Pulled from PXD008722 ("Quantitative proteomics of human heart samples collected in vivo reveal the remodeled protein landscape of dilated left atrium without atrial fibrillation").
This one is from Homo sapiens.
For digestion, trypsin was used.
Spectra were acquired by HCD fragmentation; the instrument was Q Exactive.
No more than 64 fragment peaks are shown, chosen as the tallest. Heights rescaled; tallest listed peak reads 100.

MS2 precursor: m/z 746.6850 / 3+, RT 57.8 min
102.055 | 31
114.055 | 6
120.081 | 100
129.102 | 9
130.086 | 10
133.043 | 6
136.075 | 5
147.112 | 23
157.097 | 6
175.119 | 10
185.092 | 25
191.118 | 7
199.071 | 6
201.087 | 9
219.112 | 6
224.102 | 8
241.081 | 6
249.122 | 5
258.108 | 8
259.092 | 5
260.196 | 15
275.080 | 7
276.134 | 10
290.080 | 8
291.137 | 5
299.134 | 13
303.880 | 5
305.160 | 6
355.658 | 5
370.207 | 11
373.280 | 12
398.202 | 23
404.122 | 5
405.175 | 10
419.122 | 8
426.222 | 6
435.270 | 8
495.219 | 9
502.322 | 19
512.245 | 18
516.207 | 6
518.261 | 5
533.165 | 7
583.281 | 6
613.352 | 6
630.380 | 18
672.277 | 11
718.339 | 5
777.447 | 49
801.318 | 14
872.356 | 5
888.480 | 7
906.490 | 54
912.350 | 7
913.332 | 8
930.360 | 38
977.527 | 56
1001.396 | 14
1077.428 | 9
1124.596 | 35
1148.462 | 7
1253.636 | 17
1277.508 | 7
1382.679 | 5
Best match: (ac)-AAPSGGVNC(cam)EEFAEFQELLK, 0.99
Calculated mass: 2237.0310 Da; Mass error: +0.9 ppm; Species: Homo sapiens; Precursor neutral mass: 2237.033 Da
Annotated peaks: 102.055 (imm(E)), 114.055 (b1), 120.081 (imm(F)), 129.102 (y1-H2O), 130.086 (y1-NH3), 133.043 (imm(C(cam))), 147.112 (y1), 157.097 (a2), 185.092 (b2), 191.118 (internal FA-CO), 201.087 (internal AE), 219.112 (internal FA), 241.081 (internal EE-H2O), 258.108 (internal QE), 259.092 (internal EE), 260.196 (y2), 275.080 (internal NC(cam)), 276.134 (internal FQ), 290.080 (internal C(cam)E), 299.134 (internal PSGG), 373.280 (y3), 398.202 (internal PSGGV), 404.122 (internal NC(cam)E), 405.175 (internal EFQ), 419.122 (internal C(cam)EE), 495.219 (internal FAEF), 502.322 (y4), 512.245 (internal PSGGVN), 518.261 (internal FQEL), 533.165 (internal NC(cam)EE), 613.352 (y5-NH3), 630.380 (y5), 777.447 (y6), 888.480 (y7-H2O), 906.490 (y7), 977.527 (y8), 1124.596 (y9), 1253.636 (y10), 1382.679 (y11)